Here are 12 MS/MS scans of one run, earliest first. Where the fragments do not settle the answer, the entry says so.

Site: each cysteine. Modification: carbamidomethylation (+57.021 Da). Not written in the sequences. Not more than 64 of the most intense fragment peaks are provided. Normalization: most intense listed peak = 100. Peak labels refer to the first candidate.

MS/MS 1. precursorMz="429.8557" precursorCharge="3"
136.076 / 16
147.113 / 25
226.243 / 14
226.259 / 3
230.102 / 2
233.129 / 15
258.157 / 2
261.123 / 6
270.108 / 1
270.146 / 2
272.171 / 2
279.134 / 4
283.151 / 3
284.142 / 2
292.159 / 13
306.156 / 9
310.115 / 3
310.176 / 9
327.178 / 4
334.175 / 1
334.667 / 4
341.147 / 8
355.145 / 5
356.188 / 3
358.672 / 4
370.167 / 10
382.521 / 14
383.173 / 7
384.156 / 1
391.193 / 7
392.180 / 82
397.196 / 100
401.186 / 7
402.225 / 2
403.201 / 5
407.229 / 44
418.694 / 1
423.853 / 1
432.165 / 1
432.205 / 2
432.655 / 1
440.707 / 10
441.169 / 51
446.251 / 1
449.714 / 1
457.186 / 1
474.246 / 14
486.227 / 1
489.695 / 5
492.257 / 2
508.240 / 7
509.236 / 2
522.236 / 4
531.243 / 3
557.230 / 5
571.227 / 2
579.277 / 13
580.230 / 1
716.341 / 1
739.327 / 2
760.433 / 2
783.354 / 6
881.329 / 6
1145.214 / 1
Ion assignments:
imm Y	136.08
y1	147.11
int(PY-CO)	233.13
b2	258.16
int(PY)	261.12
int(GDP)	270.11
b5-H3PO4(2+)	306.16
int(HGD)	310.12
y2	310.18
b3-H3PO4	327.18
b6-H3PO4(2+)	334.67
b5(2+)	355.15
y6(2+)	358.67
b7-H3PO4(2+)	392.18
prec-H3PO4(3+)	397.20
y3	407.23
prec-H2O(3+)	423.85
b7-H2O(2+)	432.17
y7(2+)	432.21
b7-NH3(2+)	432.66
b8-H3PO4(2+)	440.71
b7(2+)	441.17
int(FHGD)	457.19
b4-H3PO4	474.25
b8(2+)	489.70
b9-H3PO4(2+)	522.24
y9-H2O(2+)	557.23
b9(2+)	571.23
y5	579.28
y6	716.34
b7-H3PO4	783.35
b7	881.33
Plausible peptides:
1. RTS(+79.97)FHGDPYK 95%
PTMs: phosphorylation on S3

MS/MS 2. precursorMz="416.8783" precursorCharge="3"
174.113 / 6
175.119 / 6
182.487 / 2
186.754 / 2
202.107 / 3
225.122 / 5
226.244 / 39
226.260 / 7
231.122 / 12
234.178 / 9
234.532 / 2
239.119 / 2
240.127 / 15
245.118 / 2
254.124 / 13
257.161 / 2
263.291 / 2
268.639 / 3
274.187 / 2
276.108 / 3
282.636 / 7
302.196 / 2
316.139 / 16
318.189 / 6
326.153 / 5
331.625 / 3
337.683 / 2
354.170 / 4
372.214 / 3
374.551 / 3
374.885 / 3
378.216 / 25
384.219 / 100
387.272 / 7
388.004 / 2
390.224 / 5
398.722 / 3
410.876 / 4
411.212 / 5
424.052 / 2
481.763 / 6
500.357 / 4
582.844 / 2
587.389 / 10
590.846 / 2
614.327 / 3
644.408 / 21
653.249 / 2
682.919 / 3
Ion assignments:
y1	175.12
b5-H3PO4(2+)	254.12
y2-NH3	257.16
y2	274.19
b6-H3PO4(2+)	282.64
b7-H3PO4(2+)	326.15
b6(2+)	331.63
prec-H3PO4(3+)	384.22
y3	387.27
prec-H2O(3+)	410.88
prec-H2O(3+) 13C	411.21
y4	500.36
y5	587.39
y6	644.41
Plausible peptides:
1. RGSS(+79.97)HGSLLVR 65%
2. RGS(+79.97)SHGSLLVR 35%
Too few site-determining ions to place the modification firmly.

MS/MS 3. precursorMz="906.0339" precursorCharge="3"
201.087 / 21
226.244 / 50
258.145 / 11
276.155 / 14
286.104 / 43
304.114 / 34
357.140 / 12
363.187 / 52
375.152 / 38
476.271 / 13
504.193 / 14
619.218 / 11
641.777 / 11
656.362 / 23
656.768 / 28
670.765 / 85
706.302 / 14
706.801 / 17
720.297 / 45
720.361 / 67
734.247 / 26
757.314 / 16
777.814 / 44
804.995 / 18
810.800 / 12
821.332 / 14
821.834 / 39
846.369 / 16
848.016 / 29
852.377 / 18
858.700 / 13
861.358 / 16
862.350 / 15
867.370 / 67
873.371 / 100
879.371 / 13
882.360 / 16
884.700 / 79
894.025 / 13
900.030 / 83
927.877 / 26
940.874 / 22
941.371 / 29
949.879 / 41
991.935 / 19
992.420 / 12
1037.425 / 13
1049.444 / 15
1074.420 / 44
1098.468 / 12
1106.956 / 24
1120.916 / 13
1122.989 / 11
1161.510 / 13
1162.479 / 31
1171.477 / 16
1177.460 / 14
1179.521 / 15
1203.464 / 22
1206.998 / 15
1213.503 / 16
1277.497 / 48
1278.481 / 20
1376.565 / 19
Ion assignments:
int(EA)	201.09
y2-H2O	258.15
y2	276.16
b3-H2O	286.10
b3	304.11
b4-H2O	357.14
y3	363.19
b4	375.15
y4	476.27
b5	504.19
b6	619.22
y6-CH4SO	656.36
b12(2+)	670.77
b13(2+)	720.30
y6	720.36
b7	734.25
y13(2+)	757.31
b14(2+)	777.81
y21(3+)	805.00
b15(2+)	821.33
y14(2+)	821.83
y22(3+)	848.02
b8	862.35
prec-H3PO4(3+)	873.37
prec-CH4SO(3+)	884.70
prec-H2O(3+)	900.03
y16(2+)	927.88
b9-H2O	941.37
b18-H3PO4(2+)	949.88
y17(2+)	991.94
y18(2+)	1049.44
b10	1074.42
y10-CH4SO	1098.47
y19(2+)	1106.96
b20(2+)	1120.92
y10	1162.48
y20(2+)	1171.48
b21(2+)	1177.46
y11-H3PO4	1179.52
b11	1203.46
y21(2+)	1207.00
y11-CH4SO	1213.50
y11	1277.50
y12	1376.57
Plausible peptides:
1. SSEAEDDKPDEHVDSSTS(+79.97)PM(+15.99)LSEK 85%
2. SSEAEDDKPDEHVDSS(+79.97)TSPM(+15.99)LSEK 10%
3. SSEAEDDKPDEHVDSST(+79.97)SPM(+15.99)LSEK 5%
Too few site-determining ions to place the modification firmly.
PTMs: phosphorylation on S18 and oxidation on M20

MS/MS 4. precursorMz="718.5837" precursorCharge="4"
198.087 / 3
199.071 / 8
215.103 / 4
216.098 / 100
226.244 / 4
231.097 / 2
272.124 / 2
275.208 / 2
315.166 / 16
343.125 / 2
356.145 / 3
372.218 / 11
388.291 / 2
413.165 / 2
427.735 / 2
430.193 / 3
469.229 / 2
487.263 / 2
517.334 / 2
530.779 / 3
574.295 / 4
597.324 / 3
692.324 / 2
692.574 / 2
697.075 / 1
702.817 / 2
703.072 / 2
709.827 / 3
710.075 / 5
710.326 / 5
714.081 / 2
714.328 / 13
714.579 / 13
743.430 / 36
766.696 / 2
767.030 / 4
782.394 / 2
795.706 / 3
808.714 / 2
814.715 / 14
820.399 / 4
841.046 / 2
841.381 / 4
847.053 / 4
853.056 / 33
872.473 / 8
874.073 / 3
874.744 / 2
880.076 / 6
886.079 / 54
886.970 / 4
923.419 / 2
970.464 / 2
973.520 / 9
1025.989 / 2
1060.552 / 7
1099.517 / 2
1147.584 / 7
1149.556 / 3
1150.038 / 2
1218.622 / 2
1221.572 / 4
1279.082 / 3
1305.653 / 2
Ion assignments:
b2-H2O	198.09
b2-NH3	199.07
int(VD)	215.10
b2	216.10
int(TE)	231.10
int(VDG)	272.12
y2	275.21
b3	315.17
int(EPE)	356.15
y6(2+)	372.22
y3	388.29
b4-NH3	413.17
y7-H2O(2+)	427.74
b4	430.19
int(PEEL)	469.23
y8(2+)	487.26
y4	517.33
y9(2+)	530.78
y10(2+)	574.30
int(PEELK)	597.32
prec-H2O(4+)	714.08
prec-NH3(4+)	714.33
prec-NH3(4+) 13C	714.58
y6	743.43
y20(3+)	766.70
y20(3+) 13C	767.03
y21(3+)	795.71
y22(3+)	814.72
y23(3+)	853.06
y7	872.47
y24(3+)	886.08
y16(2+)	886.97
y17(2+)	970.46
y8	973.52
y18-NH3(2+)	1025.99
y9	1060.55
y10	1147.58
y11	1218.62
y22(2+)	1221.57
y23(2+)	1279.08
y12	1305.65
Plausible peptides:
1. SQVDGSTEQS(+79.97)PKLESASSTEPEELKK 95%
PTMs: phosphorylation on S10

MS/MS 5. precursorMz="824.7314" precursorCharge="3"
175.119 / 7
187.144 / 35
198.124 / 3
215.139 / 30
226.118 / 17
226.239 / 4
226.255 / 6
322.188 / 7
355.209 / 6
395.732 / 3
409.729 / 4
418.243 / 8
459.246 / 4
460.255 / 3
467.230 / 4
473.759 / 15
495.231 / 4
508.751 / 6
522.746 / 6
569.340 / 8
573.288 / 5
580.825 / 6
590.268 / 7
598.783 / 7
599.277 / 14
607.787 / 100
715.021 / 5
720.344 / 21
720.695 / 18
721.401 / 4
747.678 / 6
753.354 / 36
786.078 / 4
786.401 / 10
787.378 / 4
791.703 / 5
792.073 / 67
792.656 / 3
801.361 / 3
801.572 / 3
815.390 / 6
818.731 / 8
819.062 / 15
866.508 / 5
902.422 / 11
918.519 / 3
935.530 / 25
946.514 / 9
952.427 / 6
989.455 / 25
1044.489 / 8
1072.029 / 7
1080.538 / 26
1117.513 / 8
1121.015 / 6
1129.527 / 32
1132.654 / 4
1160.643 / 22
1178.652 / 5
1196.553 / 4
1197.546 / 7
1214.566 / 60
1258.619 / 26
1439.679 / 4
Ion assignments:
y1	175.12
a2	187.14
int(PQ-CO)	198.12
b2	215.14
int(PQ)	226.12
y2	322.19
int(PTR)	355.21
y3	459.25
y8(2+)	495.23
b5	569.34
y4	573.29
b11-H3PO4(2+)	580.83
y10-H2O(2+)	598.78
y10-NH3(2+)	599.28
y10(2+)	607.79
y12(2+)	720.34
y19(3+)	753.35
prec-H3PO4(3+)	792.07
y6	815.39
prec-H2O(3+)	818.73
prec-NH3(3+)	819.06
b8	866.51
y7	902.42
b9-H3PO4	935.53
y16(2+)	952.43
y8	989.46
y19-H3PO4(2+)	1080.54
y9	1117.51
y19-NH3(2+)	1121.02
y19(2+)	1129.53
b11-H3PO4	1160.64
y10-H2O	1196.55
y10-NH3	1197.55
y10	1214.57
b11	1258.62
y12	1439.68
Plausible peptides:
1. LTPTRPSLS(+79.97)PQPQSSNQNHFR 98%
PTMs: phosphorylation on S9

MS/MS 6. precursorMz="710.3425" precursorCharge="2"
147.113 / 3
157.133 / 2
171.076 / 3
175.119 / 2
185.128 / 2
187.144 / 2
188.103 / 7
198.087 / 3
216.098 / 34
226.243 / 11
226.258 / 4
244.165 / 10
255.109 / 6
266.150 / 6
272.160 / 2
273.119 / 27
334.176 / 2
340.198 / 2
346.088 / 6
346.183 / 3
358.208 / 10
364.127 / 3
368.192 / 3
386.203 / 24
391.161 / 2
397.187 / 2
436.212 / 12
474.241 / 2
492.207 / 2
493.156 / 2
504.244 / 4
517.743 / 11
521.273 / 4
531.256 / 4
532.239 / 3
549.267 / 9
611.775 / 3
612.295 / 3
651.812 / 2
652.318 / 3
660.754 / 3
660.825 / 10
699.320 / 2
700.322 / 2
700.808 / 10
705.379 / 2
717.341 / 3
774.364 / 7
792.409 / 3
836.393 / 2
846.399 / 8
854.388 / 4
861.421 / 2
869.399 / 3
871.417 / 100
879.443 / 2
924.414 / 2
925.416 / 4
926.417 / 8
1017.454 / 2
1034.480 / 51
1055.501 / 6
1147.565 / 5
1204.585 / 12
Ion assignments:
y1	175.12
a2	188.10
b2-H2O	198.09
b2	216.10
b3-H2O	255.11
int(TGI)	272.16
b3	273.12
int(GIY)	334.18
y3	346.18
a4	358.21
b4-H2O	368.19
b4	386.20
y8(2+)	436.21
y4	474.24
y9(2+)	517.74
a5	521.27
b5-H2O	531.26
b5-NH3	532.24
b5	549.27
y6-NH3	700.32
y6	717.34
y7	774.36
y8-NH3	854.39
y8	871.42
y9-NH3	1017.45
y9	1034.48
y10	1147.57
y11	1204.59
Plausible peptides:
1. NTGIYPGGWQGNR 99%
PTMs: none

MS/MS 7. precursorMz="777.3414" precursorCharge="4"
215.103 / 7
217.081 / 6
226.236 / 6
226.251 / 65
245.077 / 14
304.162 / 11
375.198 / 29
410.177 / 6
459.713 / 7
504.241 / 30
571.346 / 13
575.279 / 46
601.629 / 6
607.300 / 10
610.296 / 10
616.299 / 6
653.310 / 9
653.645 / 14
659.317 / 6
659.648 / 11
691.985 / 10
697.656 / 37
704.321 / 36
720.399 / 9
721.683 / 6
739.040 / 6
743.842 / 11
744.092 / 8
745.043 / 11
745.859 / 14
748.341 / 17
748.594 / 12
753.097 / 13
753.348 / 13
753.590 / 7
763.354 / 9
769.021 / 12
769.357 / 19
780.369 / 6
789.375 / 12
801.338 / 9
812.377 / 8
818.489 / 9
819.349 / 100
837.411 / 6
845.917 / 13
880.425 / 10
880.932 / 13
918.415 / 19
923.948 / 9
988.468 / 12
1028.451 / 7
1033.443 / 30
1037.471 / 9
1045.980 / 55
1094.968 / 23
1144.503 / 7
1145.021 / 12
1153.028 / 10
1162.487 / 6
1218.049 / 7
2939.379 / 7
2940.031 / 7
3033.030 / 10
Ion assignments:
int(DV)	215.10
int(SE)	217.08
int(ED)	245.08
y2	304.16
y3	375.20
y7(2+)	410.18
y8(2+)	459.71
y4	504.24
b5	571.35
y5	575.28
y6	704.32
b13(2+)	745.86
b14-H2O(2+)	780.37
b14(2+)	789.38
y7-H2O	801.34
y7	819.35
b15-NH3(2+)	837.41
b15(2+)	845.92
b16-H3PO4(2+)	880.43
b16-H3PO4(2+) 13C	880.93
y8	918.42
b17-H3PO4(2+)	923.95
b18-H3PO4(2+)	988.47
b18-H2O(2+)	1028.45
y9	1033.44
b19-H3PO4(2+)	1045.98
b19(2+)	1094.97
b20(2+)	1144.50
b21-H3PO4(2+)	1153.03
y10	1162.49
Plausible peptides:
1. KSEIIGNQDKDFDSIS(+79.97)SEDVDEAEAER 75%
2. KSEIIGNQDKDFDSISS(+79.97)EDVDEAEAER 15%
Too few site-determining ions to place the modification firmly.

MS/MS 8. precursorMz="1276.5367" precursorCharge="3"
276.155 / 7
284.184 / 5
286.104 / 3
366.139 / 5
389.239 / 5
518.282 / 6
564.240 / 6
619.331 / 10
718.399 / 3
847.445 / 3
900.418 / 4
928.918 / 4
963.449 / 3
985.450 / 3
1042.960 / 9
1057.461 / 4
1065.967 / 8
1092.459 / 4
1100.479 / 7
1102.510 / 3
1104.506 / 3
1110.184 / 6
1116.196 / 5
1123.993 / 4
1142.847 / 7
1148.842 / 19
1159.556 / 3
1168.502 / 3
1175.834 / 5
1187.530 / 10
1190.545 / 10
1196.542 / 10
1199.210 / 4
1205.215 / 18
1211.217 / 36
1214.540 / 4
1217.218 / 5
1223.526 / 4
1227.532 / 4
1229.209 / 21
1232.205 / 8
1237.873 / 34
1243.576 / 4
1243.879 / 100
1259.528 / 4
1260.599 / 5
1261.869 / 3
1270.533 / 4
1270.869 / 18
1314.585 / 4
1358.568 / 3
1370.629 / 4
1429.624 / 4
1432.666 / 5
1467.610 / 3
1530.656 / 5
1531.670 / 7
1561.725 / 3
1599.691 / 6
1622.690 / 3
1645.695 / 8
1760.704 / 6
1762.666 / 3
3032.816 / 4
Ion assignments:
y2	276.16
b3-H3PO4	286.10
y3	389.24
y4	518.28
y5	619.33
y6	718.40
y7	847.45
b17-H3PO4(2+)	928.92
b18-H3PO4(2+)	985.45
b19-H3PO4(2+)	1042.96
y18-NH3(2+)	1057.46
y18(2+)	1065.97
b20-H3PO4(2+)	1100.48
y30(3+)	1148.84
y10-H3PO4	1159.56
prec-H3PO4(3+)	1243.88
y11-H3PO4	1260.60
prec-H2O(3+)	1270.53
prec-NH3(3+)	1270.87
y11	1358.57
y12	1429.62
y13-H3PO4	1432.67
b13	1467.61
y13	1530.66
y13 13C	1531.67
b15-H3PO4	1599.69
y14	1645.70
y15	1760.70
Plausible peptides:
1. TS(+79.97)DPQASSQTLRDDDEKIDDTATS(+79.97)ENEVTEIEK 40%
2. T(+79.97)SDPQASSQTLRDDDEKIDDTATS(+79.97)ENEVTEIEK 15%
3. TSDPQAS(+79.97)SQTLRDDDEKIDDTATS(+79.97)ENEVTEIEK 15%
4. TSDPQASS(+79.97)QTLRDDDEKIDDTATS(+79.97)ENEVTEIEK 10%
Too few site-determining ions to place the modification firmly.

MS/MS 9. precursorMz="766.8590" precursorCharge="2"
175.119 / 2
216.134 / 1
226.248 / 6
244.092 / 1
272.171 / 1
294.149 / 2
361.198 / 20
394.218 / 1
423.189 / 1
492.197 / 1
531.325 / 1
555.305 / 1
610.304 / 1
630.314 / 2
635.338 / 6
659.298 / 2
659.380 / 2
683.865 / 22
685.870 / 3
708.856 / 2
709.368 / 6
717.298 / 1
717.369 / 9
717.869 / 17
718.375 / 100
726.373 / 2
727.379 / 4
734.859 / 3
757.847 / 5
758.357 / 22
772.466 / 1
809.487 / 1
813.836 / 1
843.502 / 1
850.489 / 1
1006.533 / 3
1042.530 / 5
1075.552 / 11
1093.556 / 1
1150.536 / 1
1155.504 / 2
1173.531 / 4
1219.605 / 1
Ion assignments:
b2	216.13
y2	294.15
y3	423.19
y10-H3PO4(2+)	610.30
y10(2+)	659.30
prec-H3PO4(2+)	717.87
prec-CH4SO(2+)	734.86
prec-H2O(2+)	757.85
prec-NH3(2+)	758.36
y10-H3PO4	1219.61
Plausible peptides:
1. KSPS(+79.97)FQELIEM(+15.99)K 90%
PTMs: phosphorylation on S4 and oxidation on M11

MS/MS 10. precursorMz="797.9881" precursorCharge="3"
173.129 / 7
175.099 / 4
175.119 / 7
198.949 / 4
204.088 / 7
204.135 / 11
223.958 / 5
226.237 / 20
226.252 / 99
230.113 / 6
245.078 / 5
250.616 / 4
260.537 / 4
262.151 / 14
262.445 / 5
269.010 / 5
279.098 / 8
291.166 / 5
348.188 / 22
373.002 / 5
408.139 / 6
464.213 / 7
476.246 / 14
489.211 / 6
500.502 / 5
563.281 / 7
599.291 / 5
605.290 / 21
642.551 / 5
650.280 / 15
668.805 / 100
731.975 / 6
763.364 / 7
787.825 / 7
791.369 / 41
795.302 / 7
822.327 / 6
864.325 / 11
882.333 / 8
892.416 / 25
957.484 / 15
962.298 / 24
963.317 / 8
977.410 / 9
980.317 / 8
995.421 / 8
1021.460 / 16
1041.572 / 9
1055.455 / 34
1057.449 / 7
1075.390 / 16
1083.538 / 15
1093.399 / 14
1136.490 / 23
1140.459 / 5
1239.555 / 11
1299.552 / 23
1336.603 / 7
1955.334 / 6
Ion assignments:
y2	204.14
y5-NH3(2+)	230.11
y3	291.17
y4	348.19
int(YDE)	408.14
y5	476.25
y6	605.29
y11(2+)	650.28
y7	791.37
b7-H3PO4	795.30
b8-H3PO4	882.33
y8	892.42
b8-H2O	962.30
b8	980.32
b9-H3PO4	995.42
y9	1021.46
b9-H2O	1075.39
b9	1093.40
y10	1136.49
y11	1299.55
Plausible peptides:
1. SRTS(+79.97)S(+79.97)VDSIYDETWEQGSGK 30%
2. S(+79.97)RTSS(+79.97)VDSIYDETWEQGSGK 20%
3. S(+79.97)RTS(+79.97)SVDSIYDETWEQGSGK 20%
4. SRT(+79.97)SS(+79.97)VDSIYDETWEQGSGK 10%
Too few site-determining ions to place the modification firmly.

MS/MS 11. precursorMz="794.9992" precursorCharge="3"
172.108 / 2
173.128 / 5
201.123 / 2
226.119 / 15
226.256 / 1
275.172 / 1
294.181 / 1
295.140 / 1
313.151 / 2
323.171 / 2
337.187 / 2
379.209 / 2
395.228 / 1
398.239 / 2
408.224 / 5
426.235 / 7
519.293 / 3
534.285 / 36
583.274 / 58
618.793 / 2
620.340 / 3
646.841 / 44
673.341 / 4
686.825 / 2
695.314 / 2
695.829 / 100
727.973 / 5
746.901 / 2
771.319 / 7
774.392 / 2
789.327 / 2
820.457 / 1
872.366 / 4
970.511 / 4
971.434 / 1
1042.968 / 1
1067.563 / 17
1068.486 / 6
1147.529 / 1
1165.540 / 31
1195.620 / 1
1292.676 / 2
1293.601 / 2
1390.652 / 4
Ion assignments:
y2	275.17
prec-NH3(3+)	789.33
y19-NH3(2+)	1042.97
Plausible peptides:
1. NS(+79.97)PM(+15.99)GFGSESGAELEKEFDQK 35%
2. NSPM(+15.99)GFGSES(+79.97)GAELEKEFDQK 15%
3. NSPM(+15.99)GFGS(+79.97)ESGAELEKEFDQK 10%
Too few site-determining ions to place the modification firmly.

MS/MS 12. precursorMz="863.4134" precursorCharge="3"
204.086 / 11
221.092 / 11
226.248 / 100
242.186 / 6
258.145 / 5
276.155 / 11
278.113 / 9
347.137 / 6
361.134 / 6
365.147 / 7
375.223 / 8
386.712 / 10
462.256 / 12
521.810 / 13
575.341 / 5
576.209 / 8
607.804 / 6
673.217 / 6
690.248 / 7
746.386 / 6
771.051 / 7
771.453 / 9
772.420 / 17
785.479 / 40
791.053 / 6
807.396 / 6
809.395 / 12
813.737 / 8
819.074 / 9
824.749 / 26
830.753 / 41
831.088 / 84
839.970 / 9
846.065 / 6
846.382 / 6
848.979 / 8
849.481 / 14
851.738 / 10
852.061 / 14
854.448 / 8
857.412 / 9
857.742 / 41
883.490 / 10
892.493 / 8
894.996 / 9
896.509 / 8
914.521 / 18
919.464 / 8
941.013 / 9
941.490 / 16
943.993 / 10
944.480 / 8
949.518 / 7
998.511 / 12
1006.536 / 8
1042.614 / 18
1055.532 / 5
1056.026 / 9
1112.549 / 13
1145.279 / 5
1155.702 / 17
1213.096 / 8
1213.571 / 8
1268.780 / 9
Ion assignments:
b2	221.09
int(LK)	242.19
y2-H2O	258.15
y2	276.16
b3	278.11
b4-H2O	347.14
b4	365.15
y3	375.22
y4	462.26
y9(2+)	521.81
y5	575.34
b6-NH3	576.21
b7-NH3	690.25
y21(3+)	771.05
y7	785.48
prec-H3PO4(3+)	830.75
prec-H3PO4(3+) 13C	831.09
y16-H3PO4(2+)	848.98
y16-H3PO4(2+) 13C	849.48
y15(2+)	854.45
prec-H2O(3+)	857.41
prec-NH3(3+)	857.74
y17-H3PO4(2+)	892.49
y8-H2O	896.51
y8	914.52
y17(2+)	941.49
y18-H3PO4(2+)	949.52
y18(2+)	998.51
y19-H3PO4(2+)	1006.54
y9	1042.61
y19(2+)	1055.53
y19(2+) 13C	1056.03
y20(2+)	1112.55
y10	1155.70
y23(2+)	1213.10
y11	1268.78
Plausible peptides:
1. YGGSNNNSSS(+79.97)SNALLKEPLLSVEK 45%
2. YGGSNNNSSSS(+79.97)NALLKEPLLSVEK 40%
3. YGGSNNNSS(+79.97)SSNALLKEPLLSVEK 10%
Too few site-determining ions to place the modification firmly.

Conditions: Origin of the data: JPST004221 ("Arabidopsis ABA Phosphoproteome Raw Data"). Taxonomy: Arabidopsis thaliana. The sample: strain: Col-0; genotype: wild type; material: root; treatment: abscisic acid (ABA); dose: 50 µM; time: 0 min; extract: phosphopeptide enrichment (HAMMOC). Protease: trypsin. Tandem mass spectra were obtained on Q Exactive by means of HCD fragmentation.